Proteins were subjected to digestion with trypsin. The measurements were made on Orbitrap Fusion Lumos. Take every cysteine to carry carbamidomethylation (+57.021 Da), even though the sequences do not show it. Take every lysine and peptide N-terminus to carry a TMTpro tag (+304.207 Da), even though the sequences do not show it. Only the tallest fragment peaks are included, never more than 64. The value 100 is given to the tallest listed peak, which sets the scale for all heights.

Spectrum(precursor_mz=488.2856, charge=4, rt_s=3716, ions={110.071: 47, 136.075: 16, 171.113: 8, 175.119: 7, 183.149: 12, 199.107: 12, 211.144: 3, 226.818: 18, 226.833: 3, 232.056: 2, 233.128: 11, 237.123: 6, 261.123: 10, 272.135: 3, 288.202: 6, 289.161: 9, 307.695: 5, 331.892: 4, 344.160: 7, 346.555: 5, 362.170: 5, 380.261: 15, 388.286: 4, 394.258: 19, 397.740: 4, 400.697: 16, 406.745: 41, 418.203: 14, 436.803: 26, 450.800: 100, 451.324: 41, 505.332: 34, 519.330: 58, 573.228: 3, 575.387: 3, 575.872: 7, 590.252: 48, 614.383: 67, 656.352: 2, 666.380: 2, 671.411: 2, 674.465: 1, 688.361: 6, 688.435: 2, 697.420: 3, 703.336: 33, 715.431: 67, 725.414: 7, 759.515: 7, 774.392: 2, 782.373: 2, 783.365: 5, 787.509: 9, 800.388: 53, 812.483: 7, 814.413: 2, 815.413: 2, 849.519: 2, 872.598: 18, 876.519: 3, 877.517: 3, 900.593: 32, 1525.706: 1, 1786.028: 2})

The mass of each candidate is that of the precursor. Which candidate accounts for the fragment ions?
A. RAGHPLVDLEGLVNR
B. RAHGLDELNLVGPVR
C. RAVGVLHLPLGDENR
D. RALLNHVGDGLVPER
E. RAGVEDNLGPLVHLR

C
A count of matched b and y ions gives 3 for A, 1 for B, 15 for C, 1 for D and 3 for E.

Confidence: 0.99
Annotated peaks:
175.119: y1
289.161: y2
418.203: y3
590.252: y5
703.336: y6
800.388: y7
400.697: y7^2+
688.435: b4
787.509: b5
394.258: b5^2+
900.593: b6
450.800: b6^2+
519.330: b7^2+
346.555: b7^3+
575.872: b8^2+
272.135: y2-NH3
573.228: y5-NH3
782.373: y7-H2O
783.365: y7-NH3
671.411: b4-NH3
759.515: a5
872.598: a6
171.113: int(AV)
183.149: int(LP-CO)
211.144: int(LP)
110.071: immonium H